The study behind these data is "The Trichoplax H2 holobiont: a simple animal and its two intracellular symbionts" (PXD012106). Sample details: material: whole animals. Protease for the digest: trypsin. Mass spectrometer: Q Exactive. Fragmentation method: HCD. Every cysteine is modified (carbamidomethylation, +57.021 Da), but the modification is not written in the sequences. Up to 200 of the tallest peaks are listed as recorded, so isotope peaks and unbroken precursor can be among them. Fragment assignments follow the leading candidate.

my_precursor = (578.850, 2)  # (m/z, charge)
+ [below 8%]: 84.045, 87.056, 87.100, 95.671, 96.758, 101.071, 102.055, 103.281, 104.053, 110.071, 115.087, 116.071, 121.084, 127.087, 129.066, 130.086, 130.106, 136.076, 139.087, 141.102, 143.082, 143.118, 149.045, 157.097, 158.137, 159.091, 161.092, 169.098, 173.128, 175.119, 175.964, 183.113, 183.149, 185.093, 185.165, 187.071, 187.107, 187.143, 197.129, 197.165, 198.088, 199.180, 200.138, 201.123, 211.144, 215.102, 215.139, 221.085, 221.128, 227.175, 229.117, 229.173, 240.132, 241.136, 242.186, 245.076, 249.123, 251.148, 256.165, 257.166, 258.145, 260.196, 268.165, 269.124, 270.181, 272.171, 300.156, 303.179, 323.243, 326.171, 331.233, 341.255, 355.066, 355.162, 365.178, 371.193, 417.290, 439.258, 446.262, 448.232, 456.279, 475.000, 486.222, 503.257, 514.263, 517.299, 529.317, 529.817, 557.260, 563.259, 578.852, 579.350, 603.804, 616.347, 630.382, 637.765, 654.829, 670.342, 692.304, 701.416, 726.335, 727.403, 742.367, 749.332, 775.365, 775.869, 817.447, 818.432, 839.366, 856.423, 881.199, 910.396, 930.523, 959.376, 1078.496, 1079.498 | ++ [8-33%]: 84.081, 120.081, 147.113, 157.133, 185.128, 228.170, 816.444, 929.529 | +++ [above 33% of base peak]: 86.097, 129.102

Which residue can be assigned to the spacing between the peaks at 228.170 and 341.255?
The residue mass of leucine or isoleucine (L/I) is 113.084, which matches the gap of 113.085.

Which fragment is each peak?
129.102 is y1-H2O, 86.097 is imm. L/I, 929.529 is y9, 84.081 is imm. K-NH3, 228.170 is b2, 816.444 is y8, 147.113 is y1, 701.416 is y7, 331.233 is y3, 130.086 is y1-NH3, 578.852 is precursor²⁺, 529.317 is y10²⁺, 341.255 is b3, 130.106 is y1-H2O M+1, 817.447 is y8 M+1, 260.196 is y2, 517.299 is y5, 211.144 is b2-NH3, 87.100 is imm. L/I M+1, 256.165 is internal-ALA, 529.817 is y10²⁺ M+1, 456.279 is b4, 300.156 is internal-IDA, 630.382 is y6, 446.262 is y4, 371.193 is internal-DALA, 323.243 is b3-H2O, 579.350 is precursor²⁺ M+1, 439.258 is b4-NH3, 229.173 is b2 M+1, 257.166 is internal-ALA M+1, 242.186 is y2-H2O

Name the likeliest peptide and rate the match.
VKIDALADALK [secure]
Another precursor seems to contribute: ALVDEKPAAFEDCLR, charge 3, m/z 578.62; its peaks: 175.119 is y1, 185.128 is b2, 448.232 is y3, 563.259 is y4, 692.304 is y5, 839.366 is y6, 1078.496 is y9